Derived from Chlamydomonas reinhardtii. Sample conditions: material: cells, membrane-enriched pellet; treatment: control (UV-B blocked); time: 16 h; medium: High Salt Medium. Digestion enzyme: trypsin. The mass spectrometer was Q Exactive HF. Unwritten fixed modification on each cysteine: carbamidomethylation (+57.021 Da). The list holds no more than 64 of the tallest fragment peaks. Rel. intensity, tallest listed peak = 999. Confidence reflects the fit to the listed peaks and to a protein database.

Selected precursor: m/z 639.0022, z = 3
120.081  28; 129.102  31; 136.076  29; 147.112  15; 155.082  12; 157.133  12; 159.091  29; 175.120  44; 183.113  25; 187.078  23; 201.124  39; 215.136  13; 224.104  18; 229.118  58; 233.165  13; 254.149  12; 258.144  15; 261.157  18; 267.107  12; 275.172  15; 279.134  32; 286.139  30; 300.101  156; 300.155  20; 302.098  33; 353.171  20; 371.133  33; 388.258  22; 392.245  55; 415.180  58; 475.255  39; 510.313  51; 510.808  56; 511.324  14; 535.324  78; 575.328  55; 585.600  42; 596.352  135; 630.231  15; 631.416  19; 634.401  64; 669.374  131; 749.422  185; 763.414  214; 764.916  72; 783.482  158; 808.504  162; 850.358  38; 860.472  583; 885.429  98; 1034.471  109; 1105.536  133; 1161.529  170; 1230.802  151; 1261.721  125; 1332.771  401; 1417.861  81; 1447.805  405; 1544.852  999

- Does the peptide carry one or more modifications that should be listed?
  Yes. On the peptide: cyclisation to pyroglutamate on the N-terminus.

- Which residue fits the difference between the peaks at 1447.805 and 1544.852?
  Gap of 97.047 observed, consistent with residue mass 97.053 for proline (P).

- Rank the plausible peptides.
  [Gln->pyro-Glu]-QGMAPDALEHVPLELRR (confidence 99%)

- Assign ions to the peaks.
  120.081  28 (unassigned); 129.102  31 (unassigned); 136.076  29 (unassigned); 147.112  15 (unassigned); 155.082  12 (unassigned); 157.133  12 (unassigned); 159.091  29 (unassigned); 175.120  44 (y1); 183.113  25 (unassigned); 187.078  23 (unassigned); 201.124  39 (unassigned); 215.136  13 (unassigned); 224.104  18 (unassigned); 229.118  58 (unassigned); 233.165  13 (unassigned); 254.149  12 (unassigned); 258.144  15 (unassigned); 261.157  18 (unassigned); 267.107  12 (int EH); 275.172  15 (unassigned); 279.134  32 (unassigned); 286.139  30 (unassigned); 300.101  156 (b3); 300.155  20 (unassigned); 302.098  33 (unassigned); 353.171  20 (unassigned); 371.133  33 (b4); 388.258  22 (unassigned); 392.245  55 (y6++); 415.180  58 (unassigned); 475.255  39 (unassigned); 510.313  51 (y8++); 510.808  56 (unassigned); 511.324  14 (unassigned); 535.324  78 (unassigned); 575.328  55 (unassigned); 585.600  42 (unassigned); 596.352  135 (unassigned); 630.231  15 (unassigned); 631.416  19 (unassigned); 634.401  64 (unassigned); 669.374  131 (unassigned); 749.422  185 (unassigned); 763.414  214 (unassigned); 764.916  72 (unassigned); 783.482  158 (y6); 808.504  162 (unassigned); 850.358  38 (unassigned); 860.472  583 (unassigned); 885.429  98 (unassigned); 1034.471  109 (unassigned); 1105.536  133 (unassigned); 1161.529  170 (unassigned); 1230.802  151 (unassigned); 1261.721  125 (y10); 1332.771  401 (y11); 1417.861  81 (unassigned); 1447.805  405 (y12); 1544.852  999 (y13)
Another precursor seems to contribute: IDADLDVFIQK (2+), giving y1 147.112, b2 229.118, y2 275.172, b3 300.155, b4 415.180, y4 535.324, y6 749.422